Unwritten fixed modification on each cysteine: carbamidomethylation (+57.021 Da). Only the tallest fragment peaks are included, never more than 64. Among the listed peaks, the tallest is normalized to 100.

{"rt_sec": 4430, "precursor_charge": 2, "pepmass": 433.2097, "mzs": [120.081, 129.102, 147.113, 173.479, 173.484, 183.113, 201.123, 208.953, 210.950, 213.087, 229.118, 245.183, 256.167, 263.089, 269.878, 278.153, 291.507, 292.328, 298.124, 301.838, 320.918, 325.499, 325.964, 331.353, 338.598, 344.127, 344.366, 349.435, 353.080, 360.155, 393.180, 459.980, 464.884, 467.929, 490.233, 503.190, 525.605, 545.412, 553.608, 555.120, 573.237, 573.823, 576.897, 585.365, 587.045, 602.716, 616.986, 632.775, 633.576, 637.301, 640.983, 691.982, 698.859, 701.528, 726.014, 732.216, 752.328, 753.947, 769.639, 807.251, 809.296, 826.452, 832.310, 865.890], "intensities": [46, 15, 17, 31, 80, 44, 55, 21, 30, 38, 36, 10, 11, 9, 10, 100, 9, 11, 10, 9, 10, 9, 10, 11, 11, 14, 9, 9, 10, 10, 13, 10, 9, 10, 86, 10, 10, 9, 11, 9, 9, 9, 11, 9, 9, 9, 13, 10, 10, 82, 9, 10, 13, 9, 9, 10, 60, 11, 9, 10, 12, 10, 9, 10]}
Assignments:
y1	147.113
y2	278.153
y3	393.180
y4	490.233
y5	637.301
y6	752.328
b2	229.118
y1-H2O	129.102
a2	201.123
internal PD	213.087
internal PDM	344.127
internal DFP	360.155
Imm-F	120.081
What it could be:
- LDFPDMK [near certain, 99%]
Mods: none; Molecular formula: C39H60N8O12S; Error: -0.3 ppm; Matched intensity: 46%; Bonds covered: 6 of 6; Taxon: Chlamydomonas reinhardtii; Order not fixed by the main ion series: none

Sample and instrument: Derived from Chlamydomonas reinhardtii. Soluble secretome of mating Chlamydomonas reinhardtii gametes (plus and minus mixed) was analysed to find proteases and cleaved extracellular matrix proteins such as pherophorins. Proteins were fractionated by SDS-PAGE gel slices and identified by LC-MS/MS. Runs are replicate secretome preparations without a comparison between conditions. Digestion enzyme: trypsin. Instrument: Orbitrap Fusion (fragmentation by HCD).